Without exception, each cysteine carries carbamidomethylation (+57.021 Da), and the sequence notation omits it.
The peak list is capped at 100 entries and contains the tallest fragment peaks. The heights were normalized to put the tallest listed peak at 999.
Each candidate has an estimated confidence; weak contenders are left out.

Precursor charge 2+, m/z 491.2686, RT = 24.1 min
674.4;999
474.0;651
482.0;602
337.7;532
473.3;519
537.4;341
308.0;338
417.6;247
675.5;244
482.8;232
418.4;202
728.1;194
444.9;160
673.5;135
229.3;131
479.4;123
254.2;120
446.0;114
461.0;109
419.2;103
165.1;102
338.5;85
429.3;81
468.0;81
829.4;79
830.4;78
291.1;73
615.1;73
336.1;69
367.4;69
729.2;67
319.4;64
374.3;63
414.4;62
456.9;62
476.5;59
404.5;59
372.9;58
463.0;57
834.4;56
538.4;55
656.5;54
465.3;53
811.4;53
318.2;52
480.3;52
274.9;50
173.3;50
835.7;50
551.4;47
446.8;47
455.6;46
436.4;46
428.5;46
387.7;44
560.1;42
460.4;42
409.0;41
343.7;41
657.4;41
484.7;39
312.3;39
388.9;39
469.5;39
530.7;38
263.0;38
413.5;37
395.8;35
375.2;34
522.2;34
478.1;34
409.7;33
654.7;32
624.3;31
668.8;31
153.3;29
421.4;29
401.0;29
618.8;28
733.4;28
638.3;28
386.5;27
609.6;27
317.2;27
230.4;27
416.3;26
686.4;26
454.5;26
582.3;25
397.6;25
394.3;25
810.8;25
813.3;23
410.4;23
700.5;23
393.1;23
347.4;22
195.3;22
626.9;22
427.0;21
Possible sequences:
1. FCHGILTK(+6.02) (prob. 99%)
Calculated monoisotopic mass: 980.5209 Da; Share of listed intensity explained: 40%; Bonds covered: 6 of 7; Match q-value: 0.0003; Species: Mus musculus; Order taken from the database: G4-I5
Labelled peaks:
  254.2 y2
  308.0 b2
  337.7 y6^2+
  367.4 y3
  417.6 y7^2+
  482.0 parent-18^2+
  537.4 y5
  538.4 y5 M+1
  615.1 b5
  674.4 y6
  675.5 y6 M+1
  811.4 b7-18
  829.4 b7
  834.4 y7

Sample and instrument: This sample is of Mus musculus origin. The sample: strain: TtT/GF; material: cultured cells; silac mix: vehicle (light) and SB431542 TGFβ receptor I inhibitor (heavy); fraction: fraction 20. The digestion used trypsin. These spectra were measured on LTQ Orbitrap. Expect fragment mass errors of up to 0.5 m/z.